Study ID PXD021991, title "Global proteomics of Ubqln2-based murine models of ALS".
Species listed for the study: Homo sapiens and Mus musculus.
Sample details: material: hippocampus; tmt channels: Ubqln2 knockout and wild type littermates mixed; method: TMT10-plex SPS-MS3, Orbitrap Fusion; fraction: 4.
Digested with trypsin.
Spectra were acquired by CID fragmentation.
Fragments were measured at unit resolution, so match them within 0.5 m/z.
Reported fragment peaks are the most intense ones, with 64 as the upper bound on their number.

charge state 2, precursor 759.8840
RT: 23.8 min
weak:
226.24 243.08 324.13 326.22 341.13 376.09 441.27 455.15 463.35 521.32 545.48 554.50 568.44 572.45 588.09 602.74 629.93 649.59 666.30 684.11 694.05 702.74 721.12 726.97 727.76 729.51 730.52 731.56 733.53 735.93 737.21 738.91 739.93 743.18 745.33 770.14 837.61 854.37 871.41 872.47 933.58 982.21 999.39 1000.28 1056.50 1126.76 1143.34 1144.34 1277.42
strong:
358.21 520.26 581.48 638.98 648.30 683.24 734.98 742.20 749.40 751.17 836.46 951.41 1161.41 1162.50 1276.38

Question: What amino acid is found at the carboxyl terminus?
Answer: K (lysine).

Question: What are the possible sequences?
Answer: NQDPLDSTQGSK[TMT6plex]
Posterior probability: 99%

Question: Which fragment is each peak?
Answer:
b2: 243.08
b3-NH3: 341.13
y1-H2O or b3: 358.21
y1: 376.09
b4: 455.15
y2: 463.35
y3: 520.26
y3 13C: 521.32
y9-H2O²⁺: 572.45
y9²⁺: 581.48
y10-H2O²⁺: 629.93
y10²⁺: 638.98
y4: 648.30
b6-NH3: 666.30
b6: 683.24
b6 13C: 684.11
y11²⁺: 702.74
y5: 749.40
precursor-H2O²⁺: 751.17
b7: 770.14
y6: 836.46
y6 13C: 837.61
b8-NH3: 854.37
b8: 871.41
b8 13C: 872.47
y7: 951.41
b9: 999.39
b9 13C: 1000.28
b10: 1056.50
b11: 1143.34
b11 13C: 1144.34
y9: 1161.41
y9 13C: 1162.50